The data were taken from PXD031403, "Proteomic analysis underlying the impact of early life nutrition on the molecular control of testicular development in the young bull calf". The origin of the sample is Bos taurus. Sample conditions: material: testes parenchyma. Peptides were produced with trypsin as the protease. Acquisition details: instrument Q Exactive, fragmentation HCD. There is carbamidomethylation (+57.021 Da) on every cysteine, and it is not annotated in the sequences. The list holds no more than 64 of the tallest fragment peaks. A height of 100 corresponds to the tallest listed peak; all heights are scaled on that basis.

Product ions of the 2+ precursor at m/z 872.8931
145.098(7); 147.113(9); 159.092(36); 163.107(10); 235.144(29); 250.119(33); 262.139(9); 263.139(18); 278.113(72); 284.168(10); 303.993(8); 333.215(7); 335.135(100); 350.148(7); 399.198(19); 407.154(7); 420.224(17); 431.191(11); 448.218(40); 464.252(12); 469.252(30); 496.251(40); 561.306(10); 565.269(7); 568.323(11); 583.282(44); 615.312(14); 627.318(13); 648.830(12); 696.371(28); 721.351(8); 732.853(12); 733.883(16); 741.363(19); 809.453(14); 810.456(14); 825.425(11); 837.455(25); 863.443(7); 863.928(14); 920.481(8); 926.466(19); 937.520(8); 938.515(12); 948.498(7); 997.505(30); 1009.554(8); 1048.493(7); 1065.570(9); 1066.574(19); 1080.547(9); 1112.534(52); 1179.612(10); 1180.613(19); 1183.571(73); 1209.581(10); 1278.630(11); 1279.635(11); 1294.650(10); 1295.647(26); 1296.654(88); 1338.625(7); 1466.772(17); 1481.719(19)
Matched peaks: y(1) = 147.113; a(3) = 250.119; b(3) = 278.113; b(4) = 407.154; y(4) = 464.252; y(5) = 627.318; y(7) = 837.455; y(9) = 1080.547; y(10) = 1209.581; y(11) = 1338.625
Peptide: YGGEEEDQPIYM(+15.99)AVK (0.99)
Mods: oxidation on M12; Backbone bonds with an ion: 8 of 14; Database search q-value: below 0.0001; Source protein: Neudesin (NENF, Q1JQA5); Location: 52-66; Taxon: Bos taurus; Residues whose order the peaks leave open: Y1-G3, D7-Q8, P9-I10, M12-V14
Likely interfering peptide: VYWDNGAQIISPHDK (2+), giving y(2) = 262.139; b(2) = 263.139; y(3) = 399.198; y(4) = 496.251; y(5) = 583.282; y(6) = 696.371; y(7) = 809.453; y(10) = 1065.570; y(11) = 1179.612; b(13) = 1481.719